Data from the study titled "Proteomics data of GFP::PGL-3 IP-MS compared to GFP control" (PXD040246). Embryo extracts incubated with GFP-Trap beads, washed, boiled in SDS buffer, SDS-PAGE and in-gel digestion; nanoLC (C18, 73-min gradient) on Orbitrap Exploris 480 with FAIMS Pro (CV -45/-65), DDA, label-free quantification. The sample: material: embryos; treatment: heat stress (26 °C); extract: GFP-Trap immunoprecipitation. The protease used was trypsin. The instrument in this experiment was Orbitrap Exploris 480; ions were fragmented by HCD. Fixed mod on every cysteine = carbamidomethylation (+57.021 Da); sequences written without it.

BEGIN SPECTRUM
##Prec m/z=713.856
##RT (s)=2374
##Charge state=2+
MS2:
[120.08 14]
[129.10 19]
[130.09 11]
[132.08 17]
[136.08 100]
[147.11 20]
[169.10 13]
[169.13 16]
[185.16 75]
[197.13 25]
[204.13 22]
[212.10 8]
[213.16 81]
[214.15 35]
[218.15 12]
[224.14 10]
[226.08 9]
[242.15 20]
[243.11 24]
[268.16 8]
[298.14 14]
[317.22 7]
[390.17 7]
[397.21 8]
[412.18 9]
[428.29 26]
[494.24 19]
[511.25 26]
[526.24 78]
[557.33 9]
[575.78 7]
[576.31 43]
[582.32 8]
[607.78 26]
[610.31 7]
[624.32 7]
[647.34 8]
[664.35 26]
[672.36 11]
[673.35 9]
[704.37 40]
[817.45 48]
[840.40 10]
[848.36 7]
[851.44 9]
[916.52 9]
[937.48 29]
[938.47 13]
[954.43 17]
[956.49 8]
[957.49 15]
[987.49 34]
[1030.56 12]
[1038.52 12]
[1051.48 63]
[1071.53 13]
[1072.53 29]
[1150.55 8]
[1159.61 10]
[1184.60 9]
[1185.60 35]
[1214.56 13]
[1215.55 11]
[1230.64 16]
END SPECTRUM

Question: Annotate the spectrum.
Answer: y1 +K at 147.11, y2 +G at 204.13, y3 +L at 317.22, y8 at 954.43, y9 +P at 1051.48, y9(2+) at 526.24, y10(2+) +Y at 607.78, b2 +VL at 213.16, y1-H2O at 129.10, y1-NH3 at 130.09, y7-NH3(2+) at 412.18, y9-CH4SO at 987.49, y10-CH4SO at 1150.55, y10-CH4SO(2+) at 575.78, a2 at 185.16, F immonium at 120.08, Y immonium at 136.08

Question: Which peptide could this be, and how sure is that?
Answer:
- VLYPNDNM[Oxidation]FLGK - 99%

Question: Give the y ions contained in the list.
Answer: y1, y2, y3, y8, y9 and y10.

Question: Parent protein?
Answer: Alpha-1,4 glucan phosphorylase (pygl-1, Q9N5U1), residues 313 to 324.

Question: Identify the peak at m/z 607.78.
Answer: For m/z 607.78, the assignment is y10(2+): the last 10 residues (YPNDNMFLGK), charge 2+.